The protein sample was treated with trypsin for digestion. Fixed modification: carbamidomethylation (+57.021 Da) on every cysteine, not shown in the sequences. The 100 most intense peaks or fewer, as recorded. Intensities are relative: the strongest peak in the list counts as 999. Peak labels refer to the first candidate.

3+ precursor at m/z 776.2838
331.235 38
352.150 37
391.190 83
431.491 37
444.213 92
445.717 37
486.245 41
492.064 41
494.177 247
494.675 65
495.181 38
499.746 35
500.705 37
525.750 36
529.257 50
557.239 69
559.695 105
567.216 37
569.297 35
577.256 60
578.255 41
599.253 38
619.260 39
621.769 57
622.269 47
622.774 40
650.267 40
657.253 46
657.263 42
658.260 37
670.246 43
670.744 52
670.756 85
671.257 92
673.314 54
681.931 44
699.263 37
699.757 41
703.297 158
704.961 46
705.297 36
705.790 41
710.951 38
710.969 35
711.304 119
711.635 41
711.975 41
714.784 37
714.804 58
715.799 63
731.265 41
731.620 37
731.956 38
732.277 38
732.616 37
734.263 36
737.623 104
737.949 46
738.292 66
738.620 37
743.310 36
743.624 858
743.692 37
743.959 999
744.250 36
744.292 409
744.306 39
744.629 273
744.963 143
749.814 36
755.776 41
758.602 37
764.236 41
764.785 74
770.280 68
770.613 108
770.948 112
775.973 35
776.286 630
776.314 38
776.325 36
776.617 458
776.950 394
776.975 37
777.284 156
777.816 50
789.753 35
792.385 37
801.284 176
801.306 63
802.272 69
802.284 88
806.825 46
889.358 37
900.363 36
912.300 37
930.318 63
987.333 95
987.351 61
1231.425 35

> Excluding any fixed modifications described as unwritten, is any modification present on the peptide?
Yes. The peptide carries the following: phosphorylation on S9 and phosphorylation on S16.

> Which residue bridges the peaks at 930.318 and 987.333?
The spacing comes out at 57.015. That corresponds to glycine (G), residue mass 57.021.

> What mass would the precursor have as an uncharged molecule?
That works out to 2325.830 Da: (m/z − 1.00728) × 3.

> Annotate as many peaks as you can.
* 391.190 = y3 +SER
* 577.256 = y5 +GE
* 744.250 = y6 +S(+79.97)
* 801.284 = y7 +G
* 930.318 = y8 +E
* 987.333 = y9 +G
* 494.177 = y9++
* 1231.425 = y11 +DE
* 529.257 = b5
* 673.314 = b7 +GS
* 670.756 = b12++
* 699.263 = b13++ +G
* 703.297 = y7-H3PO4
* 352.150 = y7-H3PO4++
* 912.300 = y8-H2O
* 889.358 = y9-H3PO4
* 567.216 = y11-H3PO4++
* 557.239 = b11-H3PO4++
* 621.769 = b12-H3PO4++
* 650.267 = b13-H3PO4++
* 714.804 = b14-H3PO4++
* 743.310 = b15-H3PO4++
* 743.624 = p-H3PO4+++
* 770.280 = p-H2O+++
* 770.613 = p-NH3+++
* 494.675 = y9++ iso1
* 495.181 = y9++ iso2
* 578.255 = y5 iso1
* 622.269 = b12-H3PO4++ iso1
* 622.774 = b12-H3PO4++ iso2
* 671.257 = b12++ iso1
* 743.959 = p-H3PO4+++ iso1
* 744.292 = p-H3PO4+++ iso2
* 744.629 = p-H3PO4+++ iso3
* 770.948 = p-NH3+++ iso1
* 802.284 = y7 iso1

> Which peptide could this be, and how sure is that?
{"KGDVEGSQS(+79.97)QDEGEGS(+79.97)GESER": 0.90, "KGDVEGS(+79.97)QSQDEGEGS(+79.97)GESER": 0.10}

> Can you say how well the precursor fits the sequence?
That is an error of +1.0 ppm, since the calculated m/z is 776.2830.

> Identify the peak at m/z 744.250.
You are looking at y6 at m/z 744.250, which corresponds to the last 6 residues (SGESER), charge 1+.

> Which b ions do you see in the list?
b5, b7, b12 and b13.